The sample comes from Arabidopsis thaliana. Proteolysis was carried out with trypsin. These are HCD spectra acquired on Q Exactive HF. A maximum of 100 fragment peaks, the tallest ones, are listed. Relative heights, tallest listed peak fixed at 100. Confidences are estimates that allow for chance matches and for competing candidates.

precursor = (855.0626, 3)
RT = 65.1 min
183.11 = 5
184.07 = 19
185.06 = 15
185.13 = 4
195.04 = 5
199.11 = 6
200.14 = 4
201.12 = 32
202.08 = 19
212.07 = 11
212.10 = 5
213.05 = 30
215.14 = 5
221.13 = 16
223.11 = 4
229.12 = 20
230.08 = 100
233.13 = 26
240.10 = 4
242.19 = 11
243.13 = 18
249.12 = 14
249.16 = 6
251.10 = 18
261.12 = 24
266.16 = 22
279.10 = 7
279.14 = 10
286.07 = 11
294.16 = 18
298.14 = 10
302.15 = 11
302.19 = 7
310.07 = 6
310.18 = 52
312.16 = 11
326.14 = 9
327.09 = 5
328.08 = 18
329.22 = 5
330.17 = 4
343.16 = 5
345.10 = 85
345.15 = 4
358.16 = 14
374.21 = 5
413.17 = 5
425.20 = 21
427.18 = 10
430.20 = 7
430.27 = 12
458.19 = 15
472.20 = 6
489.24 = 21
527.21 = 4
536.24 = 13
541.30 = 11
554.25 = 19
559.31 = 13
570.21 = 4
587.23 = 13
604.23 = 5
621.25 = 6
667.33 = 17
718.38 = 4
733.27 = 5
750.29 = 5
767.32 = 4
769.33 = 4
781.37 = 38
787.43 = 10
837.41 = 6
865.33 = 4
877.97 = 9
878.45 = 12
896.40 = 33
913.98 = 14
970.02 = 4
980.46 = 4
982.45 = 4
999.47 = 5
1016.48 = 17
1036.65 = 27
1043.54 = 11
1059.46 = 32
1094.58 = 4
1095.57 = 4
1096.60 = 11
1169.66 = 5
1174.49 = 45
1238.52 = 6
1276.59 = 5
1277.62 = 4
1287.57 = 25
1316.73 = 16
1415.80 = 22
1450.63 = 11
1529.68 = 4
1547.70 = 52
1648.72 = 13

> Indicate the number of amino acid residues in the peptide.
Its length is 21 residues.

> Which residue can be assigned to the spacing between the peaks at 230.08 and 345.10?
Subtraction gives 115.02, which matches the residue mass of aspartate (D) (115.03).

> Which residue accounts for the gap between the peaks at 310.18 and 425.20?
With a residue mass of 115.03, aspartate (D) matches the gap of 115.02.

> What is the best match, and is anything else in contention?
NDDLESIKTPYLDYDNLEDYK [almost certain, 99%]

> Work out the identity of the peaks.
b2+ (230.08); b3+ (345.10); y12+ (1547.70); y2+ (310.18); y9+ (1174.49); y6+ (781.37); y7+ (896.40); int. SI (201.12); y8+ (1059.46); b2-NH3+ (213.05); int. PY-CO (233.13); y10+ (1287.57); int. PY (261.12); y3+ (425.20); int. PYLD (489.24); int. DL (229.12); y4+ (554.25); a2+ (202.08); b3-NH3+ (328.08); int. LE (243.13); y5+ (667.33); b9+ (1016.48); b4+ (458.19); int. DLE (358.16); y4-H2O+ (536.24); b5+ (587.23); y13+ (1648.72); int. SIKT (430.27); int. LES-H2O (312.16); b2-H2O+ (212.07); y11+ (1450.63); int. IK (242.19); int. TP (199.11); int. DNLE (472.20); b3-H2O+ (327.09); b9-NH3+ (999.47); int. SIK (329.22); int. LE-CO (215.14); int. DNL (343.16); int. PYL (374.21); b11+ (1276.59); int. SI-H2O (183.11); b5-NH3+ (570.21); int. LES (330.17); y16-NH3++ (980.46); y12-H2O+ (1529.68); int. PYLDYD (767.32); b7-H2O+ (769.33)

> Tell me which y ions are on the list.
y2, y3, y4, y5, y6, y7, y8, y9, y10, y11, y12 and y13.